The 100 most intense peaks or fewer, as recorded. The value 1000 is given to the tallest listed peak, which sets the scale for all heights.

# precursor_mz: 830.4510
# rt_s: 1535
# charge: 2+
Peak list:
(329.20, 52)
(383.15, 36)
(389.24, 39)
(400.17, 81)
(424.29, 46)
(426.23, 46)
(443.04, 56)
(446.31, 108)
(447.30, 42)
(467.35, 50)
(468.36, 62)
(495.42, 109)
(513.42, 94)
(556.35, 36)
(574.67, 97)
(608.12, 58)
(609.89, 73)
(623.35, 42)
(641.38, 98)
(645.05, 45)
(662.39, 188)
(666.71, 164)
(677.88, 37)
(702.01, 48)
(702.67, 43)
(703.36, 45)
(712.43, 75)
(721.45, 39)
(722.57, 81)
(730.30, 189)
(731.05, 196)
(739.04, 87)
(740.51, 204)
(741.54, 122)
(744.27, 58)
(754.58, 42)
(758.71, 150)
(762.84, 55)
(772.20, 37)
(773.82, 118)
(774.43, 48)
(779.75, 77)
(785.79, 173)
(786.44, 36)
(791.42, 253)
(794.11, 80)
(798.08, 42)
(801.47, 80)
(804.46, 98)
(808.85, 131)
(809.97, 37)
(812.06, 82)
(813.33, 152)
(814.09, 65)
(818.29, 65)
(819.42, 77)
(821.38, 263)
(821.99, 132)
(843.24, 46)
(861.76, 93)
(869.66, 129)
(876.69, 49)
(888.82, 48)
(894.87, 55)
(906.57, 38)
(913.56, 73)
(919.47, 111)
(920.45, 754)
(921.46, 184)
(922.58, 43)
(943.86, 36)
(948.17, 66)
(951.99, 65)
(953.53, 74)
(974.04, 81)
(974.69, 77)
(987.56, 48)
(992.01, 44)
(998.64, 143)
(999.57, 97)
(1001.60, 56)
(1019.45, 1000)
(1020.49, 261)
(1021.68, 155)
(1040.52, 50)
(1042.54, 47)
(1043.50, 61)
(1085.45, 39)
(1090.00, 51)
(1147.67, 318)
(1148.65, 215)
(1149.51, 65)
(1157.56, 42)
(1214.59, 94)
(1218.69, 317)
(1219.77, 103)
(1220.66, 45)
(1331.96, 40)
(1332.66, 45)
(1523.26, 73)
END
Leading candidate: LSGALAKVEESEGTLR, 99%
Modified residues: none | Formula: C70H122N20O26 | Monoisotopic mass: 1658.8839 Da | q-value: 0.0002 | Species: Rattus norvegicus | Neutral mass: 1658.887 Da | Order not shown by the fragments: L1-G3, S11-E12, T14-R16
Matched peaks:
b4+ 329.20
y3+ 389.24
b5-H2O+ 424.29
y4+ 446.31
y4+ 13C 447.30
b6-H2O+ 495.42
b6+ 513.42
y10++ 574.67
y11++ 609.89
b7-H2O+ 623.35
b7+ 641.38
y6+ 662.39
y12++ 666.71
y13++ 702.01
b8-H2O+ 722.57
b8+ 740.51
b8+ 13C 741.54
y7+ 791.42
precursor-H2O++ 821.38
b9+ 869.66
y8+ 920.45
y8+ 13C 921.46
b10+ 998.64
b10+ 13C 999.57
y9-H2O+ 1001.60
y9+ 1019.45
y9+ 13C 1020.49
y10+ 1147.67
y10+ 13C 1148.65
b12+ 1214.59
y11+ 1218.69
y11+ 13C 1219.77

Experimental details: Derived from Rattus norvegicus. Conditions of this sample: strain: Brown Norway; material: retina; health: ocular hypertension; treatment: hypertonic saline episcleral vein injection; time: 3 weeks after ocular hypertension. Digestion enzyme: trypsin. Instrument for these spectra: LTQ Orbitrap Velos. Fragment m/z values are accurate only to about 0.5.